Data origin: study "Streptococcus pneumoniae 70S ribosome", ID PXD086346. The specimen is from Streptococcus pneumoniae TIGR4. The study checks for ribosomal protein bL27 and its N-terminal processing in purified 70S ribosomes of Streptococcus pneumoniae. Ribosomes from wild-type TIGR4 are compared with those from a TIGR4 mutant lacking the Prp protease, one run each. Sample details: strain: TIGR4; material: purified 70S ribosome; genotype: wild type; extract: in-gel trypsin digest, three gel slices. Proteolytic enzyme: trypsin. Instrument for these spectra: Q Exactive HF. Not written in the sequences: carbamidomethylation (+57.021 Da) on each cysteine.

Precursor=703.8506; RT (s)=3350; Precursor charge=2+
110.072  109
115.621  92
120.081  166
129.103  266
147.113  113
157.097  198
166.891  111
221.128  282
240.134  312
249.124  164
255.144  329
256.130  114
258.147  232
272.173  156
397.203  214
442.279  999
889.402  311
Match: GVTFISGQGYYSK
P(correct): 90%
Elemental formula: C65H95N15O20; Calculated mass: 1405.6878 Da; Cleavages seen: 5 of 12; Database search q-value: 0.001; Protein: DUF2179 domain-containing protein (SP_1111, A0A0H2UPY2); Protein's organism: Streptococcus pneumoniae; Precursor neutral mass: 1405.687 Da; Order taken from the database: G1-V2, F4-I5, S6-Y10, Y11-S12
Annotated peaks: [(120.08, "imm. F"), (129.10, "a2"), (147.11, "y1"), (157.10, "b2"), (221.13, "int TF-28"), (240.13, "b3-18"), (249.12, "int TF"), (258.15, "b3"), (397.20, "y3"), (889.40, "y8")]